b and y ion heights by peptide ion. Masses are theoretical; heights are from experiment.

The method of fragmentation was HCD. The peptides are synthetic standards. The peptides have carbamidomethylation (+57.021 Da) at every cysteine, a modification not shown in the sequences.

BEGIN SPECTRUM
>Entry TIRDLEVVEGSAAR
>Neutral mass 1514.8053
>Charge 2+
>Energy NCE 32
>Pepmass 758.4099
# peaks
175.12  0.89 = y(1)+
215.14  0.24 = b(2)+
246.16  0.07 = y(2)+
317.19  0.05 = y(3)+
371.24  0.30 = b(3)+
404.23  0.03 = y(4)+
461.25  1.00 = y(5)+
463.77  0.04 = b(8)++
486.27  0.41 = b(4)+
528.29  0.05 = b(9)++
556.80  0.07 = b(10)++
573.29  0.16 = y(11)++
590.29  0.28 = y(6)+
599.35  0.05 = b(5)+
600.32  0.04 = b(11)++
651.34  0.25 = y(12)++
671.35  0.04 = b(13)++
689.36  0.50 = y(7)+
707.89  0.12 = y(13)++
728.39  0.50 = b(6)+
788.43  0.62 = y(8)+
827.46  0.28 = b(7)+
917.47  0.38 = y(9)+
926.53  0.33 = b(8)+
1030.55  0.50 = y(10)+
1055.57  0.51 = b(9)+
1112.59  0.11 = b(10)+
1145.58  0.54 = y(11)+
1199.63  0.12 = b(11)+
1270.66  0.13 = b(12)+
1341.70  0.22 = b(13)+
END SPECTRUM

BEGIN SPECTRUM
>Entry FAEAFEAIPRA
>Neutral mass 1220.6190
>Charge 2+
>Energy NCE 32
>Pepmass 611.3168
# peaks
219.11  0.73 = b(2)+
246.16  0.02 = y(2)+
343.21  0.56 = y(3)+
348.16  0.50 = b(3)+
402.22  0.02 = y(7)++
419.19  0.21 = b(4)+
456.29  0.27 = y(4)+
527.33  0.67 = y(5)+
566.26  0.03 = b(5)+
656.37  0.80 = y(6)+
695.30  0.02 = b(6)+
766.34  0.03 = b(7)+
803.44  1.00 = y(7)+
874.48  0.76 = y(8)+
1003.52  0.65 = y(9)+
1074.56  0.18 = y(10)+
END SPECTRUM

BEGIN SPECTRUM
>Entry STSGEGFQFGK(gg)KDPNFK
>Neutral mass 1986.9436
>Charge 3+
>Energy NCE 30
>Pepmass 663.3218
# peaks
147.11  0.05 = y(1)+
189.09  0.41 = b(2)+
294.18  0.13 = y(2)+
374.70  0.01 = y(6)++
408.22  0.04 = y(3)+
462.18  0.02 = b(5)+
505.28  0.98 = y(4)+
524.28  0.04 = y(8)++
597.82  0.07 = y(9)++
620.30  0.10 = y(5)+
661.85  0.09 = y(10)++
735.38  0.10 = y(11)++
748.40  0.10 = y(6)+
763.89  0.47 = y(12)++
828.41  0.15 = y(13)++
856.92  0.47 = y(14)++
900.44  1.00 = y(15)++
950.96  0.02 = y(16)++
990.54  0.03 = y(7)+
1047.56  0.14 = y(8)+
1194.63  0.11 = y(9)+
1322.69  0.02 = y(10)+
END SPECTRUM

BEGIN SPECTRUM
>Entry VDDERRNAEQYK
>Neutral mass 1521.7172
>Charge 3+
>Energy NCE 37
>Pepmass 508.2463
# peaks
147.11  0.36 = y(1)+
215.10  0.08 = b(2)+
310.18  0.15 = y(2)+
330.13  0.03 = b(3)+
386.19  0.03 = b(6)++
438.23  0.04 = y(3)+
443.21  0.15 = b(7)++
478.73  0.06 = b(8)++
532.78  0.09 = y(8)++
543.25  1.00 = b(9)++
567.28  0.04 = y(4)+
597.30  0.13 = y(9)++
607.28  0.70 = b(10)++
638.31  0.04 = y(5)+
654.82  0.05 = y(10)++
688.81  0.05 = b(11)++
712.33  0.13 = y(11)++
END SPECTRUM

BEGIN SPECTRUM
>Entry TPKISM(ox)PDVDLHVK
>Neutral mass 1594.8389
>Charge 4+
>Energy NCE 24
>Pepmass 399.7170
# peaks
147.11  0.17 = y(1)+
192.12  0.07 = y(3)++
199.11  0.06 = b(2)+
246.18  0.14 = y(2)+
248.67  0.64 = y(4)++
264.16  0.01 = b(5)++
306.18  0.15 = y(5)++
308.17  0.25 = y(8)+++
337.68  0.07 = b(6)++
355.71  0.07 = y(6)++
383.24  0.21 = y(3)+
413.23  0.05 = y(7)++
443.72  0.07 = b(8)++
461.75  1.00 = y(8)++
466.59  0.03 = y(12)+++
496.32  0.14 = y(4)+
498.94  0.35 = y(13)+++
527.32  0.14 = b(5)+
550.77  0.02 = b(10)++
611.35  0.34 = y(5)+
635.33  0.05 = y(11)++
674.35  0.10 = b(6)+
710.42  0.28 = y(6)+
825.45  0.23 = y(7)+
922.50  0.10 = y(8)+
END SPECTRUM

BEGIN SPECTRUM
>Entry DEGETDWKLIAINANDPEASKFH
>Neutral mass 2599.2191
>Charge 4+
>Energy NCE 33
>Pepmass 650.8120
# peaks
156.08  1.00 = y(1)+
245.08  0.47 = b(2)+
302.10  0.12 = b(3)+
303.15  0.14 = y(2)+
359.68  0.01 = y(6)++
408.21  0.61 = y(7)++
431.14  0.04 = b(4)+
431.24  0.05 = y(3)+
465.72  0.06 = y(8)++
481.20  0.01 = b(8)++
518.27  0.11 = y(4)+
522.74  0.04 = y(9)++
532.19  0.02 = b(5)+
537.74  0.01 = b(9)++
589.31  0.16 = y(5)+
615.28  0.14 = y(11)++
647.22  0.02 = b(6)+
652.01  0.01 = y(17)+++
671.82  0.05 = y(12)++
707.34  0.06 = y(13)++
718.35  0.08 = y(6)+
763.88  0.02 = y(14)++
786.06  0.02 = y(21)+++
815.40  0.42 = y(7)+
820.43  0.02 = y(15)++
833.29  0.04 = b(7)+
930.43  0.06 = y(8)+
961.39  0.03 = b(8)+
1044.47  0.05 = y(9)+
1074.47  0.08 = b(9)+
1115.51  0.03 = y(10)+
1187.56  0.02 = b(10)+
1229.55  0.02 = y(11)+
1258.59  0.02 = b(11)+
END SPECTRUM

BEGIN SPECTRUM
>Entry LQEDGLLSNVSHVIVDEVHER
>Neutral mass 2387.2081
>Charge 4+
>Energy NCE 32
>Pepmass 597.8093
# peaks
175.12  0.09 = y(1)+
221.11  0.06 = y(3)++
242.15  0.49 = b(2)+
270.65  0.06 = y(4)++
304.16  0.05 = y(2)+
335.17  0.03 = y(5)++
371.19  0.07 = b(3)+
392.68  0.02 = y(6)++
411.55  0.02 = y(10)+++
440.56  0.02 = y(11)+++
441.22  0.16 = y(3)+
442.22  0.08 = y(7)++
486.22  0.02 = b(4)+
498.76  0.04 = y(8)++
511.60  0.03 = y(13)+++
540.29  0.08 = y(4)+
540.61  0.11 = y(14)+++
543.24  0.03 = b(5)+
548.29  0.05 = y(9)++
578.30  0.16 = y(15)+++
616.00  0.01 = y(16)+++
616.82  0.15 = y(10)++
635.01  0.02 = y(17)+++
656.33  0.04 = b(6)+
660.34  0.24 = y(11)++
669.33  0.14 = y(5)+
673.35  0.02 = y(18)+++
709.87  0.10 = y(12)++
716.36  0.02 = y(19)+++
766.89  0.17 = y(13)++
769.41  0.02 = b(7)+
784.36  0.22 = y(6)+
810.41  1.00 = y(14)++
860.45  0.01 = b(16)++
866.95  0.69 = y(15)++
883.43  0.27 = y(7)+
923.49  0.06 = y(16)++
952.01  0.13 = y(17)++
996.51  0.35 = y(8)+
1009.52  0.07 = y(18)++
1095.58  0.15 = y(9)+
1232.64  0.05 = y(10)+
1319.67  0.05 = y(11)+
END SPECTRUM

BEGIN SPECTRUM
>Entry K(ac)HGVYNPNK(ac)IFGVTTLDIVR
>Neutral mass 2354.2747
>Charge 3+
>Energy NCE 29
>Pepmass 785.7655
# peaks
175.12  0.04 = y(1)+
274.19  0.03 = y(2)+
308.17  0.09 = b(2)+
365.19  0.02 = b(3)+
387.27  0.08 = y(3)+
464.26  0.05 = b(4)+
476.74  0.03 = b(8)++
502.30  0.07 = y(4)+
560.82  0.02 = y(10)++
561.79  1.00 = b(9)++
615.38  0.07 = y(5)+
618.33  0.07 = b(10)++
627.32  0.06 = b(5)+
691.86  0.04 = b(11)++
716.43  0.11 = y(6)+
720.38  0.04 = b(12)++
741.37  0.25 = b(6)+
769.91  0.01 = b(13)++
807.96  0.02 = y(14)++
817.48  0.34 = y(7)+
916.55  0.10 = y(8)+
952.46  0.09 = b(8)+
973.57  0.45 = y(9)+
1120.64  0.58 = y(10)+
1122.57  0.17 = b(9)+
1233.72  0.15 = y(11)+
1235.65  0.08 = b(10)+
1403.83  0.02 = y(12)+
END SPECTRUM

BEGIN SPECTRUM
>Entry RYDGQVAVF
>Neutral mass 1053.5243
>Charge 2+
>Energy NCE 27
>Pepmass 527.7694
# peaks
166.09  0.27 = y(1)+
265.15  0.17 = y(2)+
310.64  0.05 = b(5)++
360.18  0.28 = b(6)++
395.70  0.26 = b(7)++
435.20  0.02 = b(3)+
445.23  0.01 = b(8)++
620.28  0.29 = b(5)+
719.35  0.42 = b(6)+
790.38  1.00 = b(7)+
889.45  0.35 = b(8)+
END SPECTRUM